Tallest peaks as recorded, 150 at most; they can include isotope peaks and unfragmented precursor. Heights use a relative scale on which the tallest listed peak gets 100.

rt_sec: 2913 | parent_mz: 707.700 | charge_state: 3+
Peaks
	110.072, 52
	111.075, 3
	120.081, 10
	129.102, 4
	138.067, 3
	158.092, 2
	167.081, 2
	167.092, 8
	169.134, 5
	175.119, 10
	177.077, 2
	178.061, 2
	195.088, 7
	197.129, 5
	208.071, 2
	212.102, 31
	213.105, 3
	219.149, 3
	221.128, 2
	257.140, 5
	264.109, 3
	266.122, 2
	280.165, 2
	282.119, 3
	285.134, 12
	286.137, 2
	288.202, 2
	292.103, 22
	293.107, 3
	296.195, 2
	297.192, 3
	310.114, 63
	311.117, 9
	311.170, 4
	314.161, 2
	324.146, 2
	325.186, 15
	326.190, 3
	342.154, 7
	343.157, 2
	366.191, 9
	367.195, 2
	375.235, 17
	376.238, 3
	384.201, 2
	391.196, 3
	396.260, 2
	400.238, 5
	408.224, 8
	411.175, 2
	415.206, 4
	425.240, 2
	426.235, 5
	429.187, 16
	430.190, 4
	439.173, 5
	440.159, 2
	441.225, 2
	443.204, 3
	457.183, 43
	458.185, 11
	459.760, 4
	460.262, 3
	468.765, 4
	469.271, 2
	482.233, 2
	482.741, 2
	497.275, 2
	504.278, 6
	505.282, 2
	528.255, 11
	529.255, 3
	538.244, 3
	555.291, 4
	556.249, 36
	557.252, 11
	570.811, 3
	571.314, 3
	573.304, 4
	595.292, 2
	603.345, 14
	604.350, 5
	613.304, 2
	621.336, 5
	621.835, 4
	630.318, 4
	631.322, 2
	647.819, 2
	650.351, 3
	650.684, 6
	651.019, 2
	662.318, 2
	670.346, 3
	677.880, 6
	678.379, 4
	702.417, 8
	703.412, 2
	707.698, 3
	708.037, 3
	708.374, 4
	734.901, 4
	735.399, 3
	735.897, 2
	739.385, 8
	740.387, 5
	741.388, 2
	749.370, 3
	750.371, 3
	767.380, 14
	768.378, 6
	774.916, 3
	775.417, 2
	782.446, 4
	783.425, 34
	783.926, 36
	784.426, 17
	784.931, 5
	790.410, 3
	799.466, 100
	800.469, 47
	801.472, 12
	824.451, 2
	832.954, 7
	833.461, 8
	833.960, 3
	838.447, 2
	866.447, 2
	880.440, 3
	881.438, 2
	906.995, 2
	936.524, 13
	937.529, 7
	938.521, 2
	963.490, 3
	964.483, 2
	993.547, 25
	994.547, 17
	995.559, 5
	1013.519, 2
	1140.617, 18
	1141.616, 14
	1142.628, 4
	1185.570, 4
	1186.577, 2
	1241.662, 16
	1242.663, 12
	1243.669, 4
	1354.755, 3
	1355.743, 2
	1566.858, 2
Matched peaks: 799.466 -> y7+, 310.114 -> b3+, 110.072 -> immonium H, 800.469 -> y7+ isotope, 457.183 -> b4+, 556.249 -> b5+, 783.926 -> y14++ isotope, 783.425 -> y14++, 212.102 -> int PN, 993.547 -> y9+, 292.103 -> b3-H2O+, 1140.617 -> y10+, 784.426 -> y14++ 2nd isotope, 994.547 -> y9+ isotope, 375.235 -> y3+, 429.187 -> a4+, 1241.662 -> y11+, 325.186 -> int PNI, 603.345 -> y5+, 1141.616 -> y10+ isotope, 936.524 -> y8+, 1242.663 -> y11+ isotope, 801.472 -> y7+ 2nd isotope, 285.134 -> int HF, 458.185 -> b4+ isotope, 528.255 -> a5+, 557.252 -> b5+ isotope, 175.119 -> y1+, 120.081 -> immonium F, 311.117 -> b3+ isotope, 167.092 -> int GH-CO, 702.417 -> y6+, 833.461 -> y15++ isotope, 937.529 -> y8+ isotope, 342.154 -> int GHF, 832.954 -> y15++, 195.088 -> int GH, 504.278 -> y4+, 677.880 -> y12++, 650.684 -> y17+++ isotope, 197.129 -> int VP, 621.336 -> y11++, 400.238 -> y7++, 784.931 -> y14++ 3rd isotope, 169.134 -> int VP-CO, 257.140 -> int HF-CO, 604.350 -> y5+ isotope, 995.559 -> y9+ 2nd isotope, 439.173 -> b4-H2O+, 426.235 -> int PNIT, 678.379 -> y12++ isotope, 1243.669 -> y11+ 2nd isotope, 573.304 -> int PNITF, 430.190 -> a4+ isotope, 708.374 -> precursor+++ 2nd isotope, 459.760 -> y8-H2O++, 621.835 -> y11++ isotope, 1142.628 -> y10+ 2nd isotope, 468.765 -> y8++, 734.901 -> y13++, 1185.570 -> b11+, 311.170 -> int VPN, 782.446 -> y7-NH3+, 735.399 -> y13++ isotope, 650.351 -> y17+++, 282.119 -> a3+, 708.037 -> precursor+++ isotope, 774.916 -> y14-NH3++, 213.105 -> int PN isotope, 1354.755 -> y12+, 880.440 -> b8+, 529.255 -> a5+ isotope, 538.244 -> b5-H2O+, 443.204 -> int TFGH, 111.075 -> immonium H isotope, 571.314 -> y10++ isotope, 460.262 -> y8-H2O++ isotope, 570.811 -> y10++, 326.190 -> int PNI isotope, 293.107 -> b3-H2O+ isotope, 833.960 -> y15++ 2nd isotope, 376.238 -> y3+ isotope, 707.698 -> precursor+++, 441.225 -> int GHFV, 775.417 -> y14-NH3++ isotope, 425.240 -> int PVVE, 288.202 -> y2+, 482.233 -> b9-H2O++, 384.201 -> int HFV, 286.137 -> int HF isotope, 651.019 -> y17+++ 2nd isotope, 1186.577 -> b11+ isotope, 158.092 -> y1-NH3+, 343.157 -> int GHF isotope, 296.195 -> int PVV, 505.282 -> y4+ isotope, 735.897 -> y13++ 2nd isotope, 824.451 -> y15-NH3++, 497.275 -> y9++, 881.438 -> b8+ isotope, 469.271 -> y8++ isotope
Leading candidate: DGHFVPNITFGHPVVESLR 0.99
Matched intensity: 87% | Cleavages seen: 17 of 18 | Measured neutral mass: 2120.078 Da

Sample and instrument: Sample origin: Homo sapiens. Fragmentation was done with HCD.